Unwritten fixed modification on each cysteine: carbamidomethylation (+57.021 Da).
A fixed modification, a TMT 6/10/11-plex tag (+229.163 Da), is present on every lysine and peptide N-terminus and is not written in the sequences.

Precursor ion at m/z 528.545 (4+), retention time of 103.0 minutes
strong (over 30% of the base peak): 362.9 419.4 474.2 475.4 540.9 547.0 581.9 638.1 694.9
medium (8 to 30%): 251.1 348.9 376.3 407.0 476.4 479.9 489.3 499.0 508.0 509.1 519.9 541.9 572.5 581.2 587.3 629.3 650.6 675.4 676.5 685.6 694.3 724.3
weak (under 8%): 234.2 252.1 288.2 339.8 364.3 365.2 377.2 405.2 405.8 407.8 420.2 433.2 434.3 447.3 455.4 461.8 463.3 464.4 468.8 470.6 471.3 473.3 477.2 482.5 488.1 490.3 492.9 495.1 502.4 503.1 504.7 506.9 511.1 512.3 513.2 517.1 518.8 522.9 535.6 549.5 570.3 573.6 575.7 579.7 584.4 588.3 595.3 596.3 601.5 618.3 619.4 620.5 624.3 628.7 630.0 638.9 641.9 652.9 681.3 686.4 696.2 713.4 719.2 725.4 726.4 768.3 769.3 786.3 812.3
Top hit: EDLHILFSN[Deamidated]HGEIK (prob. 95%)
Molecular formula: C90[13C]8H153N21[15N]2O28 | Calculated mass: 2110.1465 Da | Bond coverage: 10 of 13 | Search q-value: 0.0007 | From protein: Lupus La protein (SSB, P05455) | Location: 247-260 | Protein's organism: Homo sapiens
Fragment ions: 362.9 b4^2; 376.3 y1; 377.2 y1 isotope; 407.0 y5^2; 419.4 b5^2; 474.2 b2; 475.4 b2 isotope; 479.9 b10^3; 489.3 y2; 499.0 y7-H2O^2 or b11^3; 508.0 y7^2; 547.0 y12^3; 581.2 y8^2; 587.3 b3; 588.3 b3 isotope; 638.1 y9^2; 650.6 b9^2; 675.4 y4; 694.3 y10^2; 724.3 b4

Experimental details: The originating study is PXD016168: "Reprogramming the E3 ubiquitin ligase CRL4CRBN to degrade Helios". Derived from Homo sapiens. Proteolytic enzyme: trypsin. Instrument and fragmentation method: Orbitrap Fusion Lumos, CID. Fragments were measured at unit resolution, so match them within 0.5 m/z.